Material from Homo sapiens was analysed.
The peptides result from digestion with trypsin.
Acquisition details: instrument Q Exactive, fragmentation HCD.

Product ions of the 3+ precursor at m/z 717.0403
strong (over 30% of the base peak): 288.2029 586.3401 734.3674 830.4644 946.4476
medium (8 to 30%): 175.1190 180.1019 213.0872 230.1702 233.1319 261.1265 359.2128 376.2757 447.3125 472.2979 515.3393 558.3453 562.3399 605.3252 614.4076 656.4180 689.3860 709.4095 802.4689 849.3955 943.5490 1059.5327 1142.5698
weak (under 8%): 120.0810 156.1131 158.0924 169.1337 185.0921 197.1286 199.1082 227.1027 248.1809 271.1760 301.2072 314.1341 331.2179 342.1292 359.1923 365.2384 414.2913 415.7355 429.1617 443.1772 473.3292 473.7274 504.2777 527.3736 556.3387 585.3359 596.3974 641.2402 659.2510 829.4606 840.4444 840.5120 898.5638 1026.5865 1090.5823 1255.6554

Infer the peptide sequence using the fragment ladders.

With a charge of 3+, the precursor at m/z 717.0403 amounts to 2148.099 Da as a neutral molecule.

In the y series, reading runs from the C-terminus and begins at water plus a proton (19.018):
y1 175.1190: +156.1012 = R
y2 288.2029: +113.0839 = L/I
y4 504.2777: +216.0748 = a gap that fits D + T, or E + S (order open)
y5 605.3252: +101.0475 = T
y6 734.3674: +129.0422 = E
y7 849.3955: +115.0281 = D
y8 946.4476: +97.0521 = P
y9 1059.5327: +113.0851 = L/I
Delta (MH+ - last y): 1089.57 = an unresolved gap

b ions read from the N-terminal end; the starting point is a proton (1.007):
b1 359.2128: +358.2055 = E with the terminal +229.16
b2 472.2979: +113.0851 = L/I
b3 586.3401: +114.0422 = N
b5 830.4644: +244.1243 = a gap that fits F + P, or L/I + M (order open)
b6 943.5490: +113.0846 = L/I
b7 1090.5823: +147.0333 = M(+15.99)

Result: (+229.16)-ELN[244.1243 Da]LM(+15.99)LPDET[216.0748 Da]LR, incomplete where a mass is shown. L = Leu or Ile.

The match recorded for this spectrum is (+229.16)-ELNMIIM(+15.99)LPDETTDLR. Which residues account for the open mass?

Gap 244.1243 -> MI (244.125)
Gap 216.0748 -> TD (216.075)
Peptide mass: 2148.101 Da (calculated).

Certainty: 0.99
Fragment matches: 158.09 [y1-NH3]; 175.12 [y1]; 185.09 [internal-PD-CO]; 213.09 [internal-PD]; 230.17 [tag ion]; 233.13 [internal-IM(+15.99)-CO]; 261.13 [internal-IM(+15.99)]; 271.18 [y2-NH3]; 288.20 [y2]; 331.22 [a1]; 342.13 [internal-PDE]; 359.21 [b1]; 443.18 [internal-PDET]; 472.30 [b2]; 473.73 [y8^2+]; 504.28 [y4]; 558.35 [a3]; 586.34 [b3]; 605.33 [y5]; 659.25 [internal-PDETTD]; 734.37 [y6]; 802.47 [a5]; 830.46 [b5]; 849.40 [y7]; 943.55 [b6]; 946.45 [y8]; 1026.59 [b7-CH4SO]; 1059.53 [y9]; 1090.58 [b7]; 1142.57 [y10-CH4SO]; 1255.66 [y11-CH4SO]